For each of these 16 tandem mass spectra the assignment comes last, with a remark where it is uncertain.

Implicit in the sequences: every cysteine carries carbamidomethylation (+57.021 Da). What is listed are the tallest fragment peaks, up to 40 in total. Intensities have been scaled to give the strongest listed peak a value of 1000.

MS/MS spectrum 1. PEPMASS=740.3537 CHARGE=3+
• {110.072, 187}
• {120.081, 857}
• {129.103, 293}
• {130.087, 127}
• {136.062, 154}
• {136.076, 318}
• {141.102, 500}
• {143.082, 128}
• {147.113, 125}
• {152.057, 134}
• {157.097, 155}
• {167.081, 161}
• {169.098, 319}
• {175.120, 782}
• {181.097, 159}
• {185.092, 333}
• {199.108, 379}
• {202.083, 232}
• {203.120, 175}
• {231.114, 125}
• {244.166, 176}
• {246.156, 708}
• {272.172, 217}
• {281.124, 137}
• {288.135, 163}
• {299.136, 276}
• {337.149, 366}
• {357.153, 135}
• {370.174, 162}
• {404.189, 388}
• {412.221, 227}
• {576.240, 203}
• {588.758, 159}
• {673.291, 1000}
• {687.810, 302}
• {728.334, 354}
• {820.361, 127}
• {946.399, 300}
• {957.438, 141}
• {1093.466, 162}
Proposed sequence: IPSRQPS(ph)LTTTTQGYFDAR
Conf.: 25%
Alternatives: IPS(ph)RQPSLTTTTQGYFDAR, probability 25%; IPSRQPSLT(ph)TTTQGYFDAR, probability 20%; IPSRQPSLTT(ph)TTQGYFDAR, probability 10%
Same sequence; the site is what is uncertain.
Neutral mass: 2218.039 Da
Peak annotations under the best match:
120.08  immonium F
136.08  immonium Y
175.12  y1
181.10  y3^2
246.16  y2
728.33  y6
957.44  y8

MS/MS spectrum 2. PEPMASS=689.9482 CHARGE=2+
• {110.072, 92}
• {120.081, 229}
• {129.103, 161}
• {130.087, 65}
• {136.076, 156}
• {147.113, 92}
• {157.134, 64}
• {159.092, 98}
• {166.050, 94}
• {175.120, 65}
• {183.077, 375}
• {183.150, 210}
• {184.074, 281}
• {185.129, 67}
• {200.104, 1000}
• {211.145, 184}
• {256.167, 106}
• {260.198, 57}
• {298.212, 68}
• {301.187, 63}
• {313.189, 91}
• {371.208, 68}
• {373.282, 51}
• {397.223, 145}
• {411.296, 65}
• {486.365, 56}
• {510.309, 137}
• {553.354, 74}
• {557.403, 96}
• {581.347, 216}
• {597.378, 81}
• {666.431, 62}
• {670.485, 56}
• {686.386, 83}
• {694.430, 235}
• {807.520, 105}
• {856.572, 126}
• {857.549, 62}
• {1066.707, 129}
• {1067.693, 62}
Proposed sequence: AQLPLWLALLLK
Conf.: 99%
Bonds covered: 9 of 11; Neutral mass: 1377.882 Da; Order taken from the database: A1-Q2, P4-L5
Peak annotations:
129.10  y1-H2O
130.09  y1-NH3
147.11  y1
157.13  int. LA-CO
159.09  immonium W
183.08  b2-NH3
183.15  int. LP-CO
185.13  int. LA
200.10  b2
211.15  int. LP
260.20  y2
298.21  int. LAL
313.19  b3
371.21  int. WLA
373.28  y3
397.22  int. PLW
411.30  int. LALL
486.37  y4
510.31  int. LPLW
557.40  y5
581.35  int. PLWLA
670.49  y6
694.43  int. PLWLAL
856.57  y7
1066.71  y9

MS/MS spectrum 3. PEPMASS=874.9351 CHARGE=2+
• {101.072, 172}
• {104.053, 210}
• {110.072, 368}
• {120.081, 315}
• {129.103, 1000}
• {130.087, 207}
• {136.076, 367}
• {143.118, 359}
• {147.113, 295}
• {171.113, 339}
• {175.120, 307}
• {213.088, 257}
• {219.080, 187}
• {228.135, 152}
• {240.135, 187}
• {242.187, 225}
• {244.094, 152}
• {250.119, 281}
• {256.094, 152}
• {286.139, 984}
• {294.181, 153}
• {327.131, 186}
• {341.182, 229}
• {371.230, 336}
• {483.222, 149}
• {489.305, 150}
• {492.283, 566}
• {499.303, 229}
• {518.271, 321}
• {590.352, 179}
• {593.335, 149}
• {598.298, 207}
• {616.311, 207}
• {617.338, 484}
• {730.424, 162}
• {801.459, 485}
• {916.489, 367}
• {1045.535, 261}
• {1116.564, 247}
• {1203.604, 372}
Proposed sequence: GTDAGVQVAEDLTPFTK
Conf.: 60%
Neutral mass: 1747.856 Da
Peak annotations:
101.07  immonium Q
120.08  immonium F
129.10  y1-H2O
130.09  y1-NH3
147.11  y1
256.09  b3-H2O
327.13  b4-H2O
483.22  b6-H2O
492.28  y4
593.34  y5
616.31  y11-NH3^2

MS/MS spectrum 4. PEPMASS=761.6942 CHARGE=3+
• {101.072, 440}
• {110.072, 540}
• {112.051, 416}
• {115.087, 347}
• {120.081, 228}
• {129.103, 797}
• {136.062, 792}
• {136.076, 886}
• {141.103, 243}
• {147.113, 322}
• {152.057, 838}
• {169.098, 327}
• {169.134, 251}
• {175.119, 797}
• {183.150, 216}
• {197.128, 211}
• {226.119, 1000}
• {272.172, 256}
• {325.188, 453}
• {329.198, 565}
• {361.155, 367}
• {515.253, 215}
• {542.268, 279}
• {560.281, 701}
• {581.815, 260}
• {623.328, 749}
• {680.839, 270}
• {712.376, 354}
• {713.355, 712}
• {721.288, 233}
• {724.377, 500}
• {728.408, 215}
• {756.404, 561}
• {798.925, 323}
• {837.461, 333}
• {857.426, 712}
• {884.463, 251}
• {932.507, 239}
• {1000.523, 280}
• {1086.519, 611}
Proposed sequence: RSTGASPVQSDVYITPQS(ph)PGR
Conf.: 98%
Bonds covered: 7 of 20; Neutral mass: 2282.061 Da; Order taken from the database: R1-S6, P7-V8, S10-D11, V12-T15, P16-S18, P19-G20
Peak annotations:
101.07  immonium Q
136.08  immonium Y
175.12  y1
325.19  int. PVQ
329.20  y3
361.16  y6^2
542.27  b6-H2O
560.28  b6
623.33  y6-H3PO4
724.38  y7-H3PO4
728.41  a8
756.40  b8
837.46  y8-H3PO4
884.46  b9
1000.52  y9-H3PO4
1086.52  b11

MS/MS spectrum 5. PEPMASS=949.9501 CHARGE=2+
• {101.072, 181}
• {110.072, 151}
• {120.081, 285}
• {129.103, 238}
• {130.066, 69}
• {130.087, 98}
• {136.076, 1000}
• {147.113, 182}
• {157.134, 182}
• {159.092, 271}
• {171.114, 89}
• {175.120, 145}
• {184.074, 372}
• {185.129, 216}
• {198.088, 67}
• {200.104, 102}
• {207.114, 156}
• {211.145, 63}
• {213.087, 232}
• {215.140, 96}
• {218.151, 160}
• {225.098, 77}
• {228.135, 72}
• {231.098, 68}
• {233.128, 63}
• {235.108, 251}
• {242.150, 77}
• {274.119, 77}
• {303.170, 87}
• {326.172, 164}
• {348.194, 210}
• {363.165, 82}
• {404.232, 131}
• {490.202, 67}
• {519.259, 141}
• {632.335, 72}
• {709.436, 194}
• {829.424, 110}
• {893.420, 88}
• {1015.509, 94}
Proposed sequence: LAYAQSWWNM(ox)IDWAK
Conf.: 99%
Bonds covered: 8 of 14; Neutral mass: 1897.886 Da; Order taken from the database: L1-A2, A4-W8, N9-M10
Peak annotations:
101.07  immonium Q
129.10  y1-H2O
130.09  y1-NH3
136.08  immonium Y
147.11  y1
157.13  a2
159.09  immonium W
185.13  b2
200.10  int. AQ
207.11  int. AY-CO
218.15  y2
235.11  int. AY
274.12  int. SW
348.19  b3
363.17  int. YAQ
404.23  y3
490.20  int. NM(ox)ID
519.26  y4
632.34  y5
829.42  y7-CH4SO
893.42  y7
1015.51  y8-CH4SO

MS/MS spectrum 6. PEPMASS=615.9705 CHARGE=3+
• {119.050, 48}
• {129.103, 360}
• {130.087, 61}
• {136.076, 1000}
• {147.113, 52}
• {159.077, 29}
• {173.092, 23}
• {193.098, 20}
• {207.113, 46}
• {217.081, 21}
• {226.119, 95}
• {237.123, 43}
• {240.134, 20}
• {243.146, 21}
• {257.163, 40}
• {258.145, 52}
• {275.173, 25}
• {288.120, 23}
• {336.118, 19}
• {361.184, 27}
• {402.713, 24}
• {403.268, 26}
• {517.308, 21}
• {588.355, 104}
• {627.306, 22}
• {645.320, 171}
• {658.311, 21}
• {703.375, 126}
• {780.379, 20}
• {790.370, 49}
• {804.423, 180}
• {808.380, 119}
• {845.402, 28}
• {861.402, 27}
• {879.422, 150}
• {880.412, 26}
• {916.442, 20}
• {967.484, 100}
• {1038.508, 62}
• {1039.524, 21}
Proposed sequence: KTGSVDGYAYTDANKQK
Conf.: 99%
Bonds covered: 11 of 16; Neutral mass: 1844.890 Da; Order taken from the database: K1-G3, S4-G7
Peak annotations:
129.10  y1-H2O
130.09  y1-NH3
136.08  immonium Y
147.11  y1
159.08  int. TG
217.08  int. TD
243.15  int. NK
257.16  y2-H2O
258.15  y2-NH3
275.17  y2
288.12  int. TDA
336.12  int. DGY
402.71  y7^2
403.27  y3
517.31  y4
588.36  y5
627.31  b7-H2O
645.32  b7
703.38  y6
780.38  y14^2
790.37  b8-H2O
804.42  y7
808.38  b8
861.40  b9-H2O
879.42  b9
967.48  y8
1038.51  y9

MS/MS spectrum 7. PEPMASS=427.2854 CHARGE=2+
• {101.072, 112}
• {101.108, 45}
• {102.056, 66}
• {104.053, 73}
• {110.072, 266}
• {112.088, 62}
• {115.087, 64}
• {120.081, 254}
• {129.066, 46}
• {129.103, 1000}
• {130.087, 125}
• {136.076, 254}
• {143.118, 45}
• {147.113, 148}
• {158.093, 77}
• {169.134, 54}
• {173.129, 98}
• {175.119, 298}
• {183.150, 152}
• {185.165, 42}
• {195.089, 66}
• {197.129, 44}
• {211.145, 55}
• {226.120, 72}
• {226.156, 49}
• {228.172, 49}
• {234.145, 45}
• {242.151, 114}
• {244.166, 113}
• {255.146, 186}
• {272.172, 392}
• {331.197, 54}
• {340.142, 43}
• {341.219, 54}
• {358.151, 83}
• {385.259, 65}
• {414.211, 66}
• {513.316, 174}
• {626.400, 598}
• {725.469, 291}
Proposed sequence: KVIQIPR
Conf.: 99%
Bonds covered: 6 of 6; Neutral mass: 852.556 Da; Order taken from the database: none
Peak annotations:
101.07  immonium Q
101.11  a1
112.09  immonium R-NH3
158.09  y1-NH3
175.12  y1
211.15  b2-NH3
226.16  b4-H2O^2
228.17  b2
255.15  y2-NH3
272.17  y2
341.22  int. VIQ
385.26  y3
513.32  y4
626.40  y5
725.47  y6

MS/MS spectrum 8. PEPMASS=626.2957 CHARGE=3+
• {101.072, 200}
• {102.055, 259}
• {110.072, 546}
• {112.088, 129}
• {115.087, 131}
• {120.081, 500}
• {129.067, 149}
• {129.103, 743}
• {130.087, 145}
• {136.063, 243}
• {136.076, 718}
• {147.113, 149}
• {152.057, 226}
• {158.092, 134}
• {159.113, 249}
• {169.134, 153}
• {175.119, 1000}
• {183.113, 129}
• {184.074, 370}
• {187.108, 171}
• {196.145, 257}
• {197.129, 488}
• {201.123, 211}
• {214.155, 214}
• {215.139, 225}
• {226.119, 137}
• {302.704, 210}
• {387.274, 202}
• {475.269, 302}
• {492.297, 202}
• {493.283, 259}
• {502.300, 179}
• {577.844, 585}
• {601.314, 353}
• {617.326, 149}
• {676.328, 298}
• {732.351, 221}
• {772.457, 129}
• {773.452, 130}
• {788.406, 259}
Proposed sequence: QLSVAS(ph)ATNHYAEIHR
Conf.: 30%
Alternatives: QLSVASAT(ph)NHYAEIHR, probability 25%
Same sequence; the site is what is uncertain.
Neutral mass: 1875.865 Da
Peak annotations under the best match:
101.07  a1
102.06  immonium E
110.07  immonium H
112.09  immonium R-NH3
136.08  immonium Y
158.09  y1-NH3
175.12  y1
214.16  a2
676.33  y12-H3PO4^2
788.41  y6

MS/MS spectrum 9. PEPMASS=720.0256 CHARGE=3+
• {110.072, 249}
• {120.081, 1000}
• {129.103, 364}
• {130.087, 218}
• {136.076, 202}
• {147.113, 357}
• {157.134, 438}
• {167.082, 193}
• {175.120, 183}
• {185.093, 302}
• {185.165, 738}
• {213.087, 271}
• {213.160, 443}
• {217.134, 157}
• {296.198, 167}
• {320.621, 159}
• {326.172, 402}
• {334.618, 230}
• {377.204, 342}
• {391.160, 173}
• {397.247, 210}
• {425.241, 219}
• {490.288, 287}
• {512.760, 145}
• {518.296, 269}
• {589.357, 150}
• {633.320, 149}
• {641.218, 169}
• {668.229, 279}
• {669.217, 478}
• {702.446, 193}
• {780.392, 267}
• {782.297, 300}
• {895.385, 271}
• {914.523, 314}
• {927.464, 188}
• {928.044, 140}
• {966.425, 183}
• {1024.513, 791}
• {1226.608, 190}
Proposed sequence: QMCEHILAFNPDLVITEK
Conf.: 90%
Bonds covered: 6 of 17; Neutral mass: 2157.055 Da; Order taken from the database: Q1-N10, P11-D12, T16-E17
Peak annotations:
110.07  immonium H
120.08  immonium F
129.10  y1-H2O
130.09  y1-NH3
147.11  y1
185.09  int. PD-CO
185.17  int. LV-CO
213.09  int. PD
213.16  int. LV
326.17  int. PDL
334.62  b5-H2O^2
377.20  y3
391.16  b6-H2O^2
425.24  int. PDLV
490.29  y4
589.36  y5
668.23  b5-H2O
669.22  b5-NH3
702.45  y6
782.30  b6-NH3
895.39  b7-NH3
914.52  y8
966.43  b8-NH3

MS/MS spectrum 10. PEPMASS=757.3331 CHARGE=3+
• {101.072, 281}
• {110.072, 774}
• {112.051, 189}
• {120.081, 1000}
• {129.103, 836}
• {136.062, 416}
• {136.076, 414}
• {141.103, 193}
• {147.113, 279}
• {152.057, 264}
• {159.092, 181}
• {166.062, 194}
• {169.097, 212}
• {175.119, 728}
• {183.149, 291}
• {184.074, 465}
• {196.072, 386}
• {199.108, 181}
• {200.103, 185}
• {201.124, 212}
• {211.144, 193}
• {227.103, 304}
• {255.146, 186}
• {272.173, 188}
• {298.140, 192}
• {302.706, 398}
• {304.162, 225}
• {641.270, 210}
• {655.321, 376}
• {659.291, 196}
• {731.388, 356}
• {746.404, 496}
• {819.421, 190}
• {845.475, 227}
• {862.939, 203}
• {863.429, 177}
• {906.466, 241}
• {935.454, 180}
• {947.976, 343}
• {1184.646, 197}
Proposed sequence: GS(ph)SM(ox)SSCHRPELVGGVFNPR
Conf.: 40%
Alternatives: GSS(ph)M(ox)SSCHRPELVGGVFNPR, probability 40%; GSSM(ox)S(ph)SCHRPELVGGVFNPR, probability 5%
Same sequence; the site is what is uncertain.
Neutral mass: 2268.977 Da
Peak annotations under the best match:
110.07  immonium H
120.08  immonium F
175.12  y1
255.15  y2-NH3
272.17  y2
746.40  y7
819.42  y14^2
845.48  y8
862.94  y15^2
906.47  y16^2
1184.65  y11

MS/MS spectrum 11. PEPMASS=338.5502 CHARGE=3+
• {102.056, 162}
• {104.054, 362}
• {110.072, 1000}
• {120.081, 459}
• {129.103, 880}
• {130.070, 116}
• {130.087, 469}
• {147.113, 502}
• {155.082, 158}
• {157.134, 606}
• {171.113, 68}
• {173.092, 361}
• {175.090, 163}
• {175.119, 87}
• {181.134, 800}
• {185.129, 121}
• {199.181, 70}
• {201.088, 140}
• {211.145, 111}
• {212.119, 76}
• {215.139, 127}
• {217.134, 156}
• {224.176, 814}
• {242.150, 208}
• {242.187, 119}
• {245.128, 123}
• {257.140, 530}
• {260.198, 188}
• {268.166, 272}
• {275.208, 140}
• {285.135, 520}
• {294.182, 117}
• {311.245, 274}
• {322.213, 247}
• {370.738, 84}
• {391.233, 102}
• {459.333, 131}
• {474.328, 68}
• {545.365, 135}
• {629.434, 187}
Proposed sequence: ALAEGLALKK
Conf.: 85%
Bonds covered: 5 of 9; Neutral mass: 1012.629 Da; Order taken from the database: A1-L2, A3-E4, G5-L6, A7-L8
Peak annotations:
102.06  immonium E
129.10  y1-H2O
130.09  y1-NH3
147.11  y1
157.13  a2
185.13  b2
275.21  y2
370.74  y7-H2O^2
459.33  y4
629.43  y6

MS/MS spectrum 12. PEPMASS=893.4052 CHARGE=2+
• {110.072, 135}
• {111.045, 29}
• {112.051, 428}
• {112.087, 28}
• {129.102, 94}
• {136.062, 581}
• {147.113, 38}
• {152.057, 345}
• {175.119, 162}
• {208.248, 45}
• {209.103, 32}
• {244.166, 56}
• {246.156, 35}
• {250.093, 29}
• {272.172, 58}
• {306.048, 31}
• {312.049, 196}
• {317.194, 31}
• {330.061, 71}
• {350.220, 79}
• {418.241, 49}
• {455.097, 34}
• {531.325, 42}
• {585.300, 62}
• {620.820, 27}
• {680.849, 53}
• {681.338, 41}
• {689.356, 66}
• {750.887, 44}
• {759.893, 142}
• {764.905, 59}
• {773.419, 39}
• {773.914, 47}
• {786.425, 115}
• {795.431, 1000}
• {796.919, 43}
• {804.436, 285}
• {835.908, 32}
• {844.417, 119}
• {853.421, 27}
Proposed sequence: VIHAES(ph)RTNS(ph)LTAAR
Conf.: 45%
Alternatives: VIHAESRT(ph)NS(ph)LTAAR, probability 25%; VIHAES(ph)RT(ph)NSLTAAR, probability 20%
Same sequence; the site is what is uncertain.
Neutral mass: 1784.796 Da
Peak annotations under the best match:
110.07  immonium H
112.09  immonium R-NH3
175.12  y1
246.16  y2
317.19  y3
350.22  b3
418.24  y4
531.33  y5
844.42  precursor-H3PO4^2

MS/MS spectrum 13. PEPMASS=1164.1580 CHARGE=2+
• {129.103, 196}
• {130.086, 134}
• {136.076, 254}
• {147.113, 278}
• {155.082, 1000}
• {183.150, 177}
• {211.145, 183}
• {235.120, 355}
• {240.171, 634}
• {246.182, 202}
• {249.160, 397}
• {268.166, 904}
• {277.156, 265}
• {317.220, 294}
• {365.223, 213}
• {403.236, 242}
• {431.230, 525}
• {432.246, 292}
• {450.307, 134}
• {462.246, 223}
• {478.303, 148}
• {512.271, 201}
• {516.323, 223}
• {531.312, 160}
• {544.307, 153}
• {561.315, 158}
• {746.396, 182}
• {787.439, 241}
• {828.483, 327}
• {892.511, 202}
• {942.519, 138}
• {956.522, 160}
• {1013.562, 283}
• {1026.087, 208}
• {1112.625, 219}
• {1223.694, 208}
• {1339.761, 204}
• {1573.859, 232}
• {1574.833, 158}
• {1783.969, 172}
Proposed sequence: YLPGIPLPHNLVANPSLVDAVK
Conf.: 99%
Bonds covered: 14 of 21; Neutral mass: 2326.301 Da; Order taken from the database: Y1-L2, P3-G4, P6-L7, P8-H9, N10-L11, P15-L17
Peak annotations:
129.10  y1-H2O
130.09  y1-NH3
136.08  immonium Y
147.11  y1
155.08  int. PG
183.15  int. LP-CO
211.15  int. LP
235.12  int. PH
246.18  y2
249.16  a2
268.17  int. LPG
277.16  b2
317.22  y3
403.24  a4
431.23  b4
432.25  y4
462.25  int. LPHN
478.30  int. PGIPL
512.27  int. PSLVD
531.31  y5
544.31  b5
561.32  int. PHNLV
787.44  y15^2
828.48  y8
892.51  y17^2
942.52  y9
1013.56  y10
1026.09  y20^2
1112.63  y11
1339.76  y13
1573.86  y15

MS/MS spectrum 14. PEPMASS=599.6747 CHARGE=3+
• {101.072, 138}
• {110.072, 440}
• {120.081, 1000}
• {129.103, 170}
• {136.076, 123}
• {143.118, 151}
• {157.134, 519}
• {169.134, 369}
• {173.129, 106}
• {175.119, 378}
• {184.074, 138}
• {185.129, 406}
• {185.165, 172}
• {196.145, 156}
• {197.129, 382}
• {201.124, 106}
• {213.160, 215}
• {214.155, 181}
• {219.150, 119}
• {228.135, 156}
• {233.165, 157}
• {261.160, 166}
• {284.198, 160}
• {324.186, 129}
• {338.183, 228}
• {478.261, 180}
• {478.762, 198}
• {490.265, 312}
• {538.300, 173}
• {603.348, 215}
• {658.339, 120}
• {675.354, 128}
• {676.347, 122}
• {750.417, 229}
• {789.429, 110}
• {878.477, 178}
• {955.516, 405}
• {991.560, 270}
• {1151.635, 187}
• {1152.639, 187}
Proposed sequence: QIVTNHLLQFLSLDR
Conf.: 90%
Bonds covered: 6 of 14; Neutral mass: 1796.002 Da; Order taken from the database: Q1-L7, S12-D14
Peak annotations:
101.07  a1
110.07  immonium H
120.08  immonium F
173.13  int. VT-CO
175.12  y1
185.17  int. IV-CO
201.12  int. VT
213.16  int. IV
214.16  a2
233.17  int. FL-CO
261.16  int. FL
338.18  b6-H2O^2
490.27  y4
538.30  b5-H2O
603.35  y5
675.35  b6-H2O
676.35  b6-NH3
750.42  y6
789.43  b7-NH3
878.48  y7
991.56  y8

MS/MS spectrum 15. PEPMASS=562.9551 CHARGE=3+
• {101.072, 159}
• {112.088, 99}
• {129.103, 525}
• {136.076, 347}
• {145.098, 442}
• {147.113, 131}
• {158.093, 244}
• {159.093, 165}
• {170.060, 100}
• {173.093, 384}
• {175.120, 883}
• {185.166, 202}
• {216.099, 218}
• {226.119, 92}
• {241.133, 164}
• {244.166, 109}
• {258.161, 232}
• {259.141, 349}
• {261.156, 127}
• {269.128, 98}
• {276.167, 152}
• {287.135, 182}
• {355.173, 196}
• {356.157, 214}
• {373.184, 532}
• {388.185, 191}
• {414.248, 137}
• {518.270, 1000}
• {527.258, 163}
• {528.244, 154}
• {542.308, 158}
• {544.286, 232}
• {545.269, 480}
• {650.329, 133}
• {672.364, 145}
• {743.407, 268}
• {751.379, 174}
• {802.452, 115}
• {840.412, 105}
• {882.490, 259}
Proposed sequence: TAAYLNNHPIYGPQK
Conf.: 60%
Neutral mass: 1685.843 Da
Peak annotations:
101.07  immonium Q
129.10  y1-H2O
136.08  immonium Y
145.10  a2
147.11  y1
173.09  b2
226.12  b3-H2O
802.45  y7

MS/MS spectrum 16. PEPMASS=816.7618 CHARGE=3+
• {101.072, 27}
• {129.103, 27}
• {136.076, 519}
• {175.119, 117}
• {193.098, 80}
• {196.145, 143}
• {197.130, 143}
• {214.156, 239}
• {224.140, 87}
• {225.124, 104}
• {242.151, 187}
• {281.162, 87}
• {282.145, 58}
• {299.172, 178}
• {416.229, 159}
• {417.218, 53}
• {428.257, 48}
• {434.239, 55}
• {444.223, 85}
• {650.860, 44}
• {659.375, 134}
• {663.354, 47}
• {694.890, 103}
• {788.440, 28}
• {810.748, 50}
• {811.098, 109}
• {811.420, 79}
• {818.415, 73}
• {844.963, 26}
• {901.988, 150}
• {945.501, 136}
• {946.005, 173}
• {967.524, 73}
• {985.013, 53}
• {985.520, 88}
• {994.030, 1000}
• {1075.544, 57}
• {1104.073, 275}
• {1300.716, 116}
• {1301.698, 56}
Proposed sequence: QLGYPSGGNSVAPPRPTQPLQQR
Conf.: 90%
Bonds covered: 10 of 22; Neutral mass: 2447.264 Da; Order taken from the database: Q1-L2, N9-V11, P13-R15, P16-Q22
Peak annotations:
101.07  a1
136.08  immonium Y
175.12  y1
214.16  a2
224.14  b2-H2O
225.12  b2-NH3
242.15  b2
281.16  b3-H2O
282.15  b3-NH3
299.17  b3
444.22  b4-H2O
650.86  y11-NH3^2
659.38  y11^2
694.89  y12^2
811.10  precursor-NH3^3
844.96  y15^2
901.99  y17^2
945.50  y18^2
946.01  y18^2 isotope
967.52  y8
985.01  y19-H2O^2
985.52  y19-NH3^2
994.03  y19^2
1104.07  y21^2
1300.72  y11-NH3

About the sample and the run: This sample is of Neurospora crassa origin. Protein cleavage by trypsin. The mass spectrometer was Q Exactive.